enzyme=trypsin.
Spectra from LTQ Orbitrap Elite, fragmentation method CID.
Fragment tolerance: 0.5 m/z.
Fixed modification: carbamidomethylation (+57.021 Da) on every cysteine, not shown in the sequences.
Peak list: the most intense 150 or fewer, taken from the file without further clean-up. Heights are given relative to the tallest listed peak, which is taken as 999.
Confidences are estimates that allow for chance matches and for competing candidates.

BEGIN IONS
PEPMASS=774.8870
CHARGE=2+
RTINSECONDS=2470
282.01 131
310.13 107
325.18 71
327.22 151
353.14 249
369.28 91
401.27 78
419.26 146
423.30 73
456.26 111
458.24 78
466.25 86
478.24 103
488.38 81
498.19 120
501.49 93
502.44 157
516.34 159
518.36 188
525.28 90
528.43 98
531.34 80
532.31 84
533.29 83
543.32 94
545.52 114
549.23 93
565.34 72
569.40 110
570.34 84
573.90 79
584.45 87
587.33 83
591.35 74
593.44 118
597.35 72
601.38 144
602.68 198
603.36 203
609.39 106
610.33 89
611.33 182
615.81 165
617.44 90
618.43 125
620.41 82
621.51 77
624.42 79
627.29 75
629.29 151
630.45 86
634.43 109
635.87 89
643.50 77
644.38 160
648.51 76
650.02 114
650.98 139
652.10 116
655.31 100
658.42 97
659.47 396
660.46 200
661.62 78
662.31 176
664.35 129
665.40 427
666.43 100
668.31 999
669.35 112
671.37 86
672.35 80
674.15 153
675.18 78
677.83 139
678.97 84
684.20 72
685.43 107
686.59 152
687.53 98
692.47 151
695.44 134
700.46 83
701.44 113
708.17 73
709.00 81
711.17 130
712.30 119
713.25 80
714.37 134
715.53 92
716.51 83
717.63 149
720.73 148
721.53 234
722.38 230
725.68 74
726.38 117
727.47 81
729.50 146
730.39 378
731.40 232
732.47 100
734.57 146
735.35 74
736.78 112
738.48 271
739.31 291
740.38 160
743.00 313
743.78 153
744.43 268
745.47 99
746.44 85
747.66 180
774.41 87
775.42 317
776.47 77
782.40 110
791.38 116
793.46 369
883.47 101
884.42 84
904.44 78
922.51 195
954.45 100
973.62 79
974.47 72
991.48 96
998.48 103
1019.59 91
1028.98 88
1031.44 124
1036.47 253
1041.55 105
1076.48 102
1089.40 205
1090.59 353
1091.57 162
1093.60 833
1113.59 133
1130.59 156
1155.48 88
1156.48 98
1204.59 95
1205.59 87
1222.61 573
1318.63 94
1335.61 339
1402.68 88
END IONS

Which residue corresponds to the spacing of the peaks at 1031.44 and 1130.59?
Spacing 99.15 -> valine (V), residue mass 99.07.

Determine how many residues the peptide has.
The peptide has 14 residues.

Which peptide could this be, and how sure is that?
NVLEGNEQFVNSAK - 0.99

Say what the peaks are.
b3-NH3 310.13; b3 327.22; y4-H2O 401.27; y4 419.26; b4 456.26; y5 518.36; b6-H2O 609.39; b6 627.29; y6-NH3 648.51; y12-H2O++ 659.47; y6 665.40; y6 isotope 666.43; y12++ 668.31; y7 793.46; y8-H2O 904.44; y8 922.51; b9 1031.44; y9 1036.47; y10 1093.60; b10-NH3 1113.59; b10 1130.59; y11-H2O 1204.59; y11 1222.61; y12-NH3 1318.63; y12 1335.61; b13 1402.68

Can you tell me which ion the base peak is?
The peak at m/z 668.31 is the ion y12++, which here means the last 12 residues (LEGNEQFVNSAK), charge 2+.

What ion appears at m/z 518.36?
That peak, m/z 518.36, is y5: the last 5 residues (VNSAK), charge 1+.

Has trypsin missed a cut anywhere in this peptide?
None.